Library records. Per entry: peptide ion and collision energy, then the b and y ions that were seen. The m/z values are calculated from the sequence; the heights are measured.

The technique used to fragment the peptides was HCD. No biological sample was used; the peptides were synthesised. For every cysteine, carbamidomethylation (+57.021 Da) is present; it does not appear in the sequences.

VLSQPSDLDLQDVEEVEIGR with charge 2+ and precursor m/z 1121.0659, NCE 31
(175.119) 13 [y1]
(213.160) 100 [b2]
(232.140) 38 [y2]
(300.192) 15 [b3]
(345.224) 28 [y3]
(428.250) 13 [b4]
(474.267) 51 [y4]
(573.336) 29 [y5]
(702.378) 27 [y6]
(831.421) 39 [y7]
(907.444) 56 [y16²⁺]
(930.489) 48 [y8]
(955.473) 5 [b9]
(1045.516) 46 [y9]
(1173.575) 46 [y10]
(1286.659) 54 [y11]
(1401.686) 55 [y12]
(1514.770) 23 [y13]
(1629.797) 14 [y14]
(1716.829) 15 [y15]
(1813.881) 93 [y16]

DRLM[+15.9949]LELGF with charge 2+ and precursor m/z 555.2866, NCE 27
(166.086) 80 [y1]
(223.108) 92 [y2]
(266.631) 2 [b4²⁺]
(272.135) 2 [b2]
(323.173) 2 [b5²⁺]
(336.192) 18 [y3]
(385.219) 1 [b3]
(387.694) 16 [b6²⁺]
(444.236) 5 [b7²⁺]
(465.234) 2 [y4]
(472.747) 6 [b8²⁺]
(532.255) 14 [b4]
(578.318) 2 [y5]
(645.339) 19 [b5]
(774.381) 91 [b6]
(887.466) 100 [b7]
(944.487) 73 [b8]

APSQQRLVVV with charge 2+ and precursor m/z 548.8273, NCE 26
(118.086) 6 [y1]
(169.097) 12 [b2]
(217.155) 46 [y2]
(256.129) 4 [b3]
(316.223) 2 [y3]
(334.677) 2 [b6²⁺]
(384.188) 4 [b4]
(391.219) 23 [b7²⁺]
(440.754) 100 [b8²⁺]
(464.782) 2 [y8²⁺]
(490.288) 92 [b9²⁺]
(512.246) 3 [b5]
(513.309) 52 [y9²⁺]
(585.408) 5 [y5]
(668.347) 4 [b6]
(713.467) 10 [y6]
(781.432) 12 [b7]
(841.525) 8 [y7]
(880.500) 59 [b8]
(928.557) 32 [y8]
(979.568) 10 [b9]
(1025.610) 2 [y9]

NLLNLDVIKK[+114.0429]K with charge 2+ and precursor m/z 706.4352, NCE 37
(147.113) 17 [y1]
(228.134) 100 [b2]
(341.218) 49 [b3]
(389.251) 60 [y2]
(455.261) 8 [b4]
(517.346) 51 [y3]
(536.330) 6 [y8²⁺]
(568.345) 9 [b5]
(592.872) 8 [y9²⁺]
(630.430) 32 [y4]
(729.498) 24 [y5]
(844.525) 36 [y6]
(957.609) 29 [y7]
(1071.652) 40 [y8]
(1184.736) 19 [y9]

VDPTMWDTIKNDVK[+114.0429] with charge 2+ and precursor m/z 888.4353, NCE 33
(261.156) 100 [y1]
(360.224) 26 [y2]
(413.203) 15 [b4]
(544.244) 15 [b5]
(717.389) 50 [y5]
(730.323) 19 [b6]
(781.388) 28 [y12²⁺]
(830.473) 20 [y6]
(931.521) 32 [y7]
(1046.548) 56 [y8]
(1232.627) 69 [y9]
(1301.620) 15 [b11]
(1363.667) 20 [y10]

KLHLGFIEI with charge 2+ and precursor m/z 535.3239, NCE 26
(132.102) 35 [y1]
(242.186) 4 [b2]
(261.145) 15 [y2]
(348.713) 5 [b6²⁺]
(374.229) 6 [y3]
(379.245) 10 [b3]
(405.255) 31 [b7²⁺]
(469.777) 100 [b8²⁺]
(492.329) 14 [b4]
(578.318) 3 [y5]
(691.403) 5 [y6]
(696.419) 25 [b6]
(809.503) 70 [b7]
(828.461) 9 [y7]
(938.546) 60 [b8]

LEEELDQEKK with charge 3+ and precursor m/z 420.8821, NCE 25
(138.108) 4 [y2²⁺]
(147.113) 14 [y1]
(243.134) 48 [b2]
(266.658) 5 [y4²⁺]
(275.208) 23 [y2]
(324.172) 5 [y5²⁺]
(372.177) 6 [b3]
(380.714) 15 [y6²⁺]
(404.250) 7 [y3]
(445.235) 14 [y7²⁺]
(501.219) 5 [b4]
(509.756) 89 [y8²⁺]
(532.309) 18 [y4]
(574.278) 100 [y9²⁺]
(614.303) 2 [b5]
(647.336) 32 [y5]
(729.330) 1 [b6]
(760.420) 25 [y6]
(889.463) 13 [y7]

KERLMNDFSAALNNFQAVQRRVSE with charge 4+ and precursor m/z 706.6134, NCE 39
(148.060) 75 [y1]
(258.145) 7 [b2]
(264.169) 5 [b4²⁺]
(329.689) 7 [b5²⁺]
(386.710) 10 [b6²⁺]
(407.223) 5 [y10³⁺]
(414.246) 12 [b3]
(437.249) 5 [y7²⁺]
(444.224) 65 [b7²⁺]
(472.767) 7 [y8²⁺]
(490.262) 15 [y4]
(517.758) 10 [b8²⁺]
(527.330) 7 [b4]
(536.797) 10 [y9²⁺]
(561.274) 15 [b9²⁺]
(596.793) 7 [b10²⁺]
(610.331) 25 [y10²⁺]
(632.311) 5 [b11²⁺]
(658.370) 12 [b5]
(667.352) 35 [y11²⁺]
(724.374) 95 [y12²⁺]
(772.413) 25 [b6]
(780.916) 72 [y13²⁺]
(816.434) 100 [y14²⁺]
(851.953) 75 [y15²⁺]
(887.440) 70 [b7]
(895.469) 98 [y16²⁺]
(969.003) 15 [y17²⁺]
(1034.509) 7 [b8]

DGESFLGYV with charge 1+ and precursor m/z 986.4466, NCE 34
(118.086) 3 [y1]
(173.056) 28 [b2]
(281.150) 60 [y2]
(302.098) 100 [b3]
(338.171) 15 [y3]
(389.130) 81 [b4]
(451.255) 14 [y4]
(536.199) 43 [b5]
(598.324) 3 [y5]
(649.283) 12 [b6]
(706.304) 15 [b7]